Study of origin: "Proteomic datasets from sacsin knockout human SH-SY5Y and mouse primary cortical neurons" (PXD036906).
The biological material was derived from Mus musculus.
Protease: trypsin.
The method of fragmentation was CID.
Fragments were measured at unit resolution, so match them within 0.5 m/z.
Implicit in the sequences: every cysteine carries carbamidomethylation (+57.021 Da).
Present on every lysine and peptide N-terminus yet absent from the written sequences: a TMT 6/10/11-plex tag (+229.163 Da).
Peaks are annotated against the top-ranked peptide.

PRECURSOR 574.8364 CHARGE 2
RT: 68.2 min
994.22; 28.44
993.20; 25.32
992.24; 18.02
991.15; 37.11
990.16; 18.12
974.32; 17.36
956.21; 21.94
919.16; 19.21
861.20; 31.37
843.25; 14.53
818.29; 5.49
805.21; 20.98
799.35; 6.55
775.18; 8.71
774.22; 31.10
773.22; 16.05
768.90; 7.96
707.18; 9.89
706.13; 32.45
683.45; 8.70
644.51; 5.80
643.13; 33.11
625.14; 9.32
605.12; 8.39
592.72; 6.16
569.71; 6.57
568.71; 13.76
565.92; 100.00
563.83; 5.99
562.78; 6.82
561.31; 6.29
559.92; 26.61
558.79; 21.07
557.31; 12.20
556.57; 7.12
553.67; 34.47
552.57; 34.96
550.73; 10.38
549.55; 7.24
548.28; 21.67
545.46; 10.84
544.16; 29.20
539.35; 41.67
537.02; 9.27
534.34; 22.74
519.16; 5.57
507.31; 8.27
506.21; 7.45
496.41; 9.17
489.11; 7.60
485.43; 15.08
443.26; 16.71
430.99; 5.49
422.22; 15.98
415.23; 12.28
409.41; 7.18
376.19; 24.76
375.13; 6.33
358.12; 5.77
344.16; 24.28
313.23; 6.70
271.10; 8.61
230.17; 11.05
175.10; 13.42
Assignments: y3 at 375.13; y4 at 506.21; y5 at 605.12; y6 at 706.13; y7 at 805.21; b3 at 544.16; b4 at 643.13; b5 at 774.22; b6 at 861.20; b7 at 974.32; y3-NH3 at 358.12; y4-NH3 at 489.11; b4-H2O at 625.14; b6-H2O at 843.25; p-H2O²⁺ at 565.92; y6 iso1 at 707.18; b5 iso1 at 775.18
Candidates:
* NVTVMSLR (0.99)
Theoretical neutral mass: 1147.6586 Da
Precursor error: -0.3 ppm
Share of listed intensity explained: 35%
Bonds covered: 7 of 7
Protein's organism: Mus musculus